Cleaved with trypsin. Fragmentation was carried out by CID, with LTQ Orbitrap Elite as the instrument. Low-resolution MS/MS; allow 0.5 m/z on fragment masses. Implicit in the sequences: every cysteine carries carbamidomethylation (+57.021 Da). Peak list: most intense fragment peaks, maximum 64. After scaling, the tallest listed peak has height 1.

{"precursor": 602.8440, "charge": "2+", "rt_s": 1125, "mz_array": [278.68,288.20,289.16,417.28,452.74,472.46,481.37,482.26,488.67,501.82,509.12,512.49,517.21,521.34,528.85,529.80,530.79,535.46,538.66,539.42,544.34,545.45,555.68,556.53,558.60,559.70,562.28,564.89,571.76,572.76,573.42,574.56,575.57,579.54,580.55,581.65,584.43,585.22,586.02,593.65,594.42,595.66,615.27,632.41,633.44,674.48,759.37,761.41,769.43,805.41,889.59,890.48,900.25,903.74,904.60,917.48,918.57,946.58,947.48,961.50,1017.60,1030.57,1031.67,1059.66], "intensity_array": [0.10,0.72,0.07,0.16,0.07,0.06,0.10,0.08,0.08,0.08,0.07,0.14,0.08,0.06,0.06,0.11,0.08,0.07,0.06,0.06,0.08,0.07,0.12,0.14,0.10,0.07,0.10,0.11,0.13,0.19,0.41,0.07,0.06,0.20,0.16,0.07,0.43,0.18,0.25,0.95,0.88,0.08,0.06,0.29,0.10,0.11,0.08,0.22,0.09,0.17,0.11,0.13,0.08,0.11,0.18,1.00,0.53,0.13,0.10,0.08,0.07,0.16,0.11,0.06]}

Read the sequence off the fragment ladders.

The precursor's neutral mass is 1203.673 Da, given m/z 602.8440 and charge 2+.

y series, read from the C-terminus, beginning at water plus a proton (19.018):
y2 288.20: +269.18 = tentatively L/I + R, order unknown
y3 417.28: +129.08 = E
y4 573.42: +156.14 = R
y? 759.37: +185.95 = tentatively W, or A + D, or E + G, or S + V, order unknown
MH+ minus the last y ion: 445.31 = an open gap

Starting from a proton (1.007), the b series reads from the N-terminus:
b? 517.21: +516.20 = an open gap
b? 632.41: +115.20 = D
b? 917.48: +285.07 = tentatively E + R, or V + W, order unknown
b? 1030.57: +113.09 = L/I
MH+ - H2O - last b ion: 156.10 = R

Between the cleavages of b 517.21 and y 759.37, by the precursor mass: 70.89 = A

Combined: [445.31 Da]ADRELR. These steps give only the mass of each gap. L stands for leucine or isoleucine, which have the same mass.

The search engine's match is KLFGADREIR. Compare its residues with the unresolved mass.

445.31: KLFG, 445.269 by calculation
Calculated mass 1203.672 Da; observed 1203.673 Da.

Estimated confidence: confident
Fragment annotation:
m/z 917.48: b8
m/z 593.65: precursor-H2O^2
m/z 288.20: y2
m/z 918.57: b8 M+1
m/z 573.42: y4
m/z 632.41: b6
m/z 1030.57: b9
m/z 417.28: y3
m/z 1031.67: b9 M+1
m/z 633.44: b6 M+1
m/z 517.21: b5
m/z 759.37: y6
m/z 574.56: y4 M+1
m/z 615.27: b6-NH3
m/z 1059.66: y9-NH3